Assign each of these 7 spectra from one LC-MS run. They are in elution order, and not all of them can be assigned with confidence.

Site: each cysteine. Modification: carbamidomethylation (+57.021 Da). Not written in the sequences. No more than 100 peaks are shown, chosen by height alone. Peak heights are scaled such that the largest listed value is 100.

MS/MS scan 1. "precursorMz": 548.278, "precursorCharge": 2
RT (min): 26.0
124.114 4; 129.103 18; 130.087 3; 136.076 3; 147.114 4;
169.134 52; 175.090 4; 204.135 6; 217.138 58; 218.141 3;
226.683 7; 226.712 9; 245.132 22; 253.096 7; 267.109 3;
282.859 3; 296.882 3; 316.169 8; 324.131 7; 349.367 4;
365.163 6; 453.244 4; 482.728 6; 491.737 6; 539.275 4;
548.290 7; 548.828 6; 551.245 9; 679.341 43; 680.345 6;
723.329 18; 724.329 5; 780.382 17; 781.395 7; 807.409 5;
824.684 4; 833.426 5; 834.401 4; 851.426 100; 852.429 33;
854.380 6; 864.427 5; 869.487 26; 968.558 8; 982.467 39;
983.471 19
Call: IMATPEQVGK with a sodium ion in place of a proton (+21.982 Da) (unlocalised)
Match confidence: fairly confident
Marked peaks:
851.43,y8
217.14,a2
679.34,y6
982.47,y9
852.43,y8 isotope
245.13,b2
983.47,y9 isotope
129.10,y1-H2O
780.38,y7
316.17,b3
204.14,y2
491.74,y9²⁺
482.73,y9-H2O²⁺
680.35,y6 isotope
147.11,y1
539.28,prec-H2O²⁺
834.40,y8-NH3
218.14,a2 isotope
130.09,y1-NH3

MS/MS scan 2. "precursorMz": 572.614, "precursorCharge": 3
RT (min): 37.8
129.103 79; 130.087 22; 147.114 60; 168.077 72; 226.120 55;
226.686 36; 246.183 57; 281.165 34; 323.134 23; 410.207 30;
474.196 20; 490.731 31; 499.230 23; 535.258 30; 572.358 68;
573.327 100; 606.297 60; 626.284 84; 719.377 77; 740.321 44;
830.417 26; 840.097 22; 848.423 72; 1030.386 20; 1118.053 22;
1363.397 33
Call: QGLET(-h2o)DNKELACEVK
Match confidence: tentative
Other contenders: QGLETD(-h2o)NKELACEVK, doubtful; QGLE(-h2o)TDNKELACEVK, doubtful
The fragments leave the site open.
Marked peaks for the leading candidate:
626.28,b6
129.10,y1-H2O
719.38,y6
168.08,b2-H2O
848.42,y7
147.11,y1
606.30,y5
246.18,y2
740.32,b7
281.17,b3-H2O
535.26,y4
410.21,b4-H2O
830.42,y7-H2O
499.23,b9²⁺
130.09,y1-NH3

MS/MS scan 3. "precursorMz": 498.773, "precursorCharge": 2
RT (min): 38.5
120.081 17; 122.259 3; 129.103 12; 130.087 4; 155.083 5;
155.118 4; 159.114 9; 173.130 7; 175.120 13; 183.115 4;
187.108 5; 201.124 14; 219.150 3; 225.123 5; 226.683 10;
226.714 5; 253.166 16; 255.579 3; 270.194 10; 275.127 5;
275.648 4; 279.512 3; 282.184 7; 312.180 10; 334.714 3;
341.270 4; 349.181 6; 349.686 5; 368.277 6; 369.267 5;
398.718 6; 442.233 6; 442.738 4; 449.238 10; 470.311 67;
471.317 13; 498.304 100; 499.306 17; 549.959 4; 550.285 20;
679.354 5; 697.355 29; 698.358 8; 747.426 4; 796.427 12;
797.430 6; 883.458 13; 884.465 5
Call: LSVFTHHR
Match confidence: confident
Marked peaks:
697.36,y5
550.29,y4
120.08,imm F
201.12,b2
883.46,y7
175.12,y1
796.43,y6
312.18,y2
449.24,y3
159.11,int(SV-CO)
698.36,y5 isotope
282.18,b3-H2O
173.13,a2
349.18,y5²⁺
797.43,y6 isotope
398.72,y6²⁺
442.23,y7²⁺
187.11,int(SV)
884.47,y7 isotope
275.13,int(HH)
349.69,y5²⁺ isotope
679.35,y5-H2O
183.12,b2-H2O
442.74,y7²⁺ isotope
275.65,y4²⁺

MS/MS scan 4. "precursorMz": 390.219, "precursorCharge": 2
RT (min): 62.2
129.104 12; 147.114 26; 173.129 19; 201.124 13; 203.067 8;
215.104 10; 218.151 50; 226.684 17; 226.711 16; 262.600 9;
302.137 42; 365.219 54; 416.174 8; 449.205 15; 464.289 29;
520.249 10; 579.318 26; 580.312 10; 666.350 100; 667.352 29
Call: ISDVFAK
Match confidence: confident
Marked peaks:
666.35,y6
365.22,y3
218.15,y2
302.14,int(SDV)
464.29,y4
667.35,y6 isotope
579.32,y5
147.11,y1
173.13,a2
449.21,int(SDVF)
201.12,b2
129.10,y1-H2O
215.10,int(DV)
203.07,int(SD)

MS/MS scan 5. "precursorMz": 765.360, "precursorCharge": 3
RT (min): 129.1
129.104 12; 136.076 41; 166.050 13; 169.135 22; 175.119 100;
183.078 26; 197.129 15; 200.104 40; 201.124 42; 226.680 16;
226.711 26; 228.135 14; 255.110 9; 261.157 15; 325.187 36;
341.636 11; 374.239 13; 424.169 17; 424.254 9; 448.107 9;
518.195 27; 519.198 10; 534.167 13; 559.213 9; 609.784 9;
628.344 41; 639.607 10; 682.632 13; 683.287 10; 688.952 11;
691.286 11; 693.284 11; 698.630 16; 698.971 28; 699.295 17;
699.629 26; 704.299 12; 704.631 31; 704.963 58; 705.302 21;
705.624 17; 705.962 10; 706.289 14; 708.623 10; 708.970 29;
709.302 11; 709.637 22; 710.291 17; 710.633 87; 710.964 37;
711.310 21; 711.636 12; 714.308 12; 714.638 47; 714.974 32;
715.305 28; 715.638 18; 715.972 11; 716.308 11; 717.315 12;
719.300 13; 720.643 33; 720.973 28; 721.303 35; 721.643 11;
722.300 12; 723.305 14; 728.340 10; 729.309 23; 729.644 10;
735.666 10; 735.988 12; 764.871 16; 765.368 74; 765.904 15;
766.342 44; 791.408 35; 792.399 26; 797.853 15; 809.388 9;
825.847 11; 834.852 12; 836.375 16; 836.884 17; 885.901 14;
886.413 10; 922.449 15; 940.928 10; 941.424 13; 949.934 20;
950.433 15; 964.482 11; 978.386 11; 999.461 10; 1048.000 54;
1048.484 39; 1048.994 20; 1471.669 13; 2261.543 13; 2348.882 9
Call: AQPVQVAEGSEPDGFWEALGGK, carrying a sodium ion in place of a proton (+21.982 Da) at an undetermined site
Match confidence: tentative
Marked peaks:
765.37,prec³⁺
1048.00,y20²⁺
200.10,b2
183.08,b2-NH3
949.93,y18²⁺
699.30,y13-NH3²⁺
836.88,y16²⁺ isotope
836.38,y16²⁺
261.16,y3
950.43,y18²⁺ isotope
885.90,y17²⁺
374.24,y4
1471.67,y14
941.42,y18-H2O²⁺ isotope
129.10,y1-H2O
964.48,y9
940.93,y18-H2O²⁺
999.46,y19²⁺

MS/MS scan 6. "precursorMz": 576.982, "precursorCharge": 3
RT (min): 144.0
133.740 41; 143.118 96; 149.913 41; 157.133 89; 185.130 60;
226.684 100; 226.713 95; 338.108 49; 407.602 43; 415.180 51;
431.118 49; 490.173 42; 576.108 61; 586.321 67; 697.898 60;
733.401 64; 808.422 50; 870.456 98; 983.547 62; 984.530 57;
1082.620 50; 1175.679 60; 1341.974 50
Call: LAGLEYVLHFTALN(-nh3)GK
Match confidence: doubtful
Marked peaks:
870.46,y8
157.13,a2
586.32,y6
733.40,y7
983.55,y9
185.13,b2
1082.62,y10
808.42,y15²⁺

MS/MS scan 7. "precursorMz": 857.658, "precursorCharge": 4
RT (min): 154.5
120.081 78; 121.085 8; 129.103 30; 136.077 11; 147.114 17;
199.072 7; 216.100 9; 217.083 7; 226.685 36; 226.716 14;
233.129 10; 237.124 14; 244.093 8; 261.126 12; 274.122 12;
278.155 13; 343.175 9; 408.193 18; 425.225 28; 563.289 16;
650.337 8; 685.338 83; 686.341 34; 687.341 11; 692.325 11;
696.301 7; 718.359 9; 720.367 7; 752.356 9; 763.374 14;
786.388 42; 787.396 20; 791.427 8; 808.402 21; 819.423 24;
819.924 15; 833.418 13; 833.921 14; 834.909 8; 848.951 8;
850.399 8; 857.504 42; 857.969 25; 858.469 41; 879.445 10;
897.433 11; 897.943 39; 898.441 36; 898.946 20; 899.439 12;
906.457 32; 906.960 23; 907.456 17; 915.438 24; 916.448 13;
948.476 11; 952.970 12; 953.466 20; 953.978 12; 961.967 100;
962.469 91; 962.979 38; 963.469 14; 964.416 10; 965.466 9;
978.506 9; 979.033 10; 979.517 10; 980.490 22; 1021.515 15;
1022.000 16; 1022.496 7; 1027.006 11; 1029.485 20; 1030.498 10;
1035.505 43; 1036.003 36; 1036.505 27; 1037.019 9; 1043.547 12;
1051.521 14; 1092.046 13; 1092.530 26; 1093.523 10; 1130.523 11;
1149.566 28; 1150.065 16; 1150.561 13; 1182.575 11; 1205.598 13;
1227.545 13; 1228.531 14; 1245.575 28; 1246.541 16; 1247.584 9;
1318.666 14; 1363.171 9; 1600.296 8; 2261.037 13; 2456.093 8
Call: KASFEEASNQLIN(-nh3)HIEQFLDTNETPYFMK
Match confidence: leaning
Marked peaks:
961.97,b17²⁺
962.47,b17²⁺ isotope
685.34,y5
120.08,imm F
1035.51,b18²⁺
786.39,y6
897.94,b16²⁺
962.98,b17²⁺ 2nd isotope
898.44,b16²⁺ isotope
1036.00,b18²⁺ isotope
686.34,y5 isotope
129.10,y1-H2O
1245.58,y10
425.23,y3
1149.57,b20²⁺
1036.51,b18²⁺ 2nd isotope
915.44,y7
953.47,b17-NH3²⁺
787.40,y6 isotope
1029.49,y8
898.95,b16²⁺ 2nd isotope
408.19,y3-NH3
147.11,y1
1150.07,b20²⁺ isotope
563.29,b5
763.37,b7
1228.53,y10-NH3
833.92,b15²⁺ isotope
1318.67,b12
278.16,y2
1150.56,b20²⁺ 2nd isotope
1092.05,b19²⁺
1205.60,b11
833.42,b15²⁺
1227.55,y10-H2O
916.45,y7 isotope
952.97,b17-H2O²⁺
261.13,y2-NH3
687.34,y5 2nd isotope
1027.01,b18-NH3²⁺
1130.52,y9
136.08,imm Y
897.43,y7-H2O
692.33,b6
1030.50,y8 isotope
343.18,y5²⁺
1363.17,b24-H2O²⁺
216.10,int(TN)
850.40,b8
121.09,imm F isotope
244.09,int(NE)
199.07,int(DT-H2O)
217.08,int(DT)

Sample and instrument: Species sampled: Homo sapiens. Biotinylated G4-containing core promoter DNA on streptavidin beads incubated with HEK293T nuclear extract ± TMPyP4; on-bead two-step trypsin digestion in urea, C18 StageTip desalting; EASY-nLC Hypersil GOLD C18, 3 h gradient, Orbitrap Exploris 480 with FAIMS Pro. Recorded for this sample: strain: HEK293T; material: nuclear extract; extract: pull-down with biotinylated G4-containing core promoter DNA; treatment: vehicle (DMSO). Digest: trypsin. How were the spectra acquired? On Orbitrap Exploris 480, using HCD.